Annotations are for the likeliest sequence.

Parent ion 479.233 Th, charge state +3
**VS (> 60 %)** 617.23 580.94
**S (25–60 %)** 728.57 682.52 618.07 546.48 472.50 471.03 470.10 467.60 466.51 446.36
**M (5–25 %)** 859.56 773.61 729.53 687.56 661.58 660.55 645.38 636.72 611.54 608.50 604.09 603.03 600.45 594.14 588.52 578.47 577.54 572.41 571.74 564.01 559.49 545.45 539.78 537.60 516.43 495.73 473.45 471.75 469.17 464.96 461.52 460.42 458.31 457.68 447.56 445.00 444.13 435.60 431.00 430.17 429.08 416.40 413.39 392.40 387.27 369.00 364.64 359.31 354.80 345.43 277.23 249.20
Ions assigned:
y3 345.43
y4 446.36
y5 577.54
y6^2+ 354.80
b6 728.57
b7 859.56
b9^2+ 546.48
b10^2+ 603.03
y4 M+1 447.56
y5 M+1 578.47
b6 M+1 729.53
Candidate sequences:
#1 YQHLGEMMTLGR 99%
Modifications: none
Chemical formula: C61H98N18O18S2
Calculated mass: 1434.6748 Da
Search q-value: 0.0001
Neutral mass: 1434.677 Da

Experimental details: Source species: Selaginella moellendorffii. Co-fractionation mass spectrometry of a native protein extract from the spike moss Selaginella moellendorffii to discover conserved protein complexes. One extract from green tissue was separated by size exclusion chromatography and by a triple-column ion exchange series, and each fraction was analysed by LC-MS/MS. The sample: run type: fraction series; material: green tissue; extract: native protein extract, size exclusion chromatography; fraction: SEC fraction 26. Digestion of the proteins employed trypsin. Acquisition was done on Orbitrap Fusion Lumos. Fragment m/z values are accurate only to about 0.5.